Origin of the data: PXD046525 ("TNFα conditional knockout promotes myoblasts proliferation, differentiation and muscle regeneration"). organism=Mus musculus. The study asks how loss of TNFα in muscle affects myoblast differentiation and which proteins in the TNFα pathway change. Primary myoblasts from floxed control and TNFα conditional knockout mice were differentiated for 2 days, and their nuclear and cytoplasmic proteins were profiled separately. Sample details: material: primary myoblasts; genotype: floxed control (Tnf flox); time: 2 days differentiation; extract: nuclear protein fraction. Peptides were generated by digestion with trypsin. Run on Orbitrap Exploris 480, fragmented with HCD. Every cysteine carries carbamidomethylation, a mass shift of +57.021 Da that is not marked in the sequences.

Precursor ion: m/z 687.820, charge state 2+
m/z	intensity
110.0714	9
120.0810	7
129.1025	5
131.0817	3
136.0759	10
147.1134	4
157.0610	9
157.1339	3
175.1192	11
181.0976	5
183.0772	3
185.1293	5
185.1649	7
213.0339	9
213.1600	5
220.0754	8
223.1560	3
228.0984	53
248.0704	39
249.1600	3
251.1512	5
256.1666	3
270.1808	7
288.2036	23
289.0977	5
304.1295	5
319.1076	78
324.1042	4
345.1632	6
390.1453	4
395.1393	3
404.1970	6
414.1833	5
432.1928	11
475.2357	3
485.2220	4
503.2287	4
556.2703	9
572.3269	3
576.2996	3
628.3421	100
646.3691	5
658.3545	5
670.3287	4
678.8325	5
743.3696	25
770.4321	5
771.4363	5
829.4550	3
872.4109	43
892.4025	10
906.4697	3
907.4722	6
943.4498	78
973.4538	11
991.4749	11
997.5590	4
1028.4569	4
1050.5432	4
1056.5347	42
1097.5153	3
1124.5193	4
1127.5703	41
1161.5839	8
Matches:
1) SCALAEDPQDLR (prob. 99%)
PTMs: only the fixed ones | Calculated mass: 1373.6245 Da | Bond coverage: 8 of 11 | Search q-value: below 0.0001 | Protein: Cell division cycle and apoptosis regulator protein 1 (Ccar1, Q8CH18) | Residues: 461-472 | Neutral mass: 1373.625 Da
Annotation: 157.1339 [int AL-CO] | 175.1192 [y1] | 185.1293 [int AL] | 220.0754 [a2] | 248.0704 [b2] | 256.1666 [int ALA] | 288.2036 [y2] | 319.1076 [b3] | 404.1970 [a4] | 414.1833 [b4-H2O] | 432.1928 [b4] | 475.2357 [a5] | 485.2220 [b5-H2O] | 503.2287 [b5] | 628.3421 [y5] | 743.3696 [y6] | 872.4109 [y7] | 943.4498 [y8] | 1056.5347 [y9] | 1127.5703 [y10]